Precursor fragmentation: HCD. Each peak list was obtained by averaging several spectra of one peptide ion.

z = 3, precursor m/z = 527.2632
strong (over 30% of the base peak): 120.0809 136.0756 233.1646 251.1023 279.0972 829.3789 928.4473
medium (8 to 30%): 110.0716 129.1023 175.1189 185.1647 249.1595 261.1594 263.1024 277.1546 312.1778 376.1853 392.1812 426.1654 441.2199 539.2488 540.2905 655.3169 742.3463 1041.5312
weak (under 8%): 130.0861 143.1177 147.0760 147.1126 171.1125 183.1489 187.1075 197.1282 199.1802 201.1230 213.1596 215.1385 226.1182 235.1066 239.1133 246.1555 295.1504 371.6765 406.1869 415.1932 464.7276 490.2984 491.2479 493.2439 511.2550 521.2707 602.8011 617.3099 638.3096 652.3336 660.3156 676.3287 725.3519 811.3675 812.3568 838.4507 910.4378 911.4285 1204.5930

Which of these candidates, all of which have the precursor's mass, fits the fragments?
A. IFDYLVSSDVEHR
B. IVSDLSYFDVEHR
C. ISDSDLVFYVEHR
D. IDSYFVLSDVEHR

Option A. Matches (b and y ions) = 20 for A, 6 for B, 5 for C and 10 for D.

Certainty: very high
Fragment matches: y7 at 829.3789, imm F at 120.0809, y8 at 928.4473, internal DY at 279.0972, a2 at 233.1646, imm Y at 136.0756, internal DY-CO at 251.1023, internal DYL at 392.1812, internal FDY at 426.1654, y6 at 742.3463, y2 at 312.1778, y4 at 540.2905, y1 at 175.1189, imm H at 110.0716, y9 at 1041.5312, internal FD at 263.1024, internal YL-CO at 249.1595, internal LV-CO at 185.1647, internal YL at 277.1546, y5 at 655.3169, b3 at 376.1853, y3 at 441.2199, b2 at 261.1594, b4 at 539.2488, a4 at 511.2550, y7^2 at 415.1932, internal LV at 213.1596, y8^2 at 464.7276, y7-H2O at 811.3675, internal VS at 187.1075, y9^2 at 521.2707, y7-NH3 at 812.3568, internal FD-CO at 235.1066, internal DYLV at 491.2479, y8-H2O at 910.4378, y6^2 at 371.6765, y8-NH3 at 911.4285, y10^2 at 602.8011, b5 at 652.3336, y10 at 1204.5930, y11^2 at 660.3156, y7-H2O^2 at 406.1869, y2-NH3 at 295.1504